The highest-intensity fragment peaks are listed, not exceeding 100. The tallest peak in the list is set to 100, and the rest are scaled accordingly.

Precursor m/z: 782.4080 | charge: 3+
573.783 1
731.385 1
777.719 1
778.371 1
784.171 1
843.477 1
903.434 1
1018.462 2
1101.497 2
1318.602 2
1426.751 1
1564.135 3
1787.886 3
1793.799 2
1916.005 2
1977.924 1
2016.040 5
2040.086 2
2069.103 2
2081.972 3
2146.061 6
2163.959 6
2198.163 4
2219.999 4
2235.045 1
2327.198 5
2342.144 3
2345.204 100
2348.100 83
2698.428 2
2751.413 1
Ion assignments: 2345.20 [prec] | 2146.06 [y21] | 2198.16 [b22] | 1787.89 [y18] | 1318.60 [y13] | 2069.10 [b21] | 1018.46 [y10] | 1916.01 [y19] | 903.43 [y9] | 731.39 [y7] | 778.37 [y16-18(2+)] | 573.78 [y11(2+)]
Candidate: AKETKTLLAAGDKDGDGKIGVEE (very likely)
Monoisotopic mass: 2344.2122 Da
Precursor mass error: -4.3 ppm
Share of listed intensity explained: 50%
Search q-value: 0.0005

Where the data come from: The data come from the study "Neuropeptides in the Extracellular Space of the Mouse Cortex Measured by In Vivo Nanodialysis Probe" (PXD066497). The sample was sourced from Mus musculus. Data were acquired on peptides that had not been treated with a protease. The instrument in this experiment was timsTOF Pro.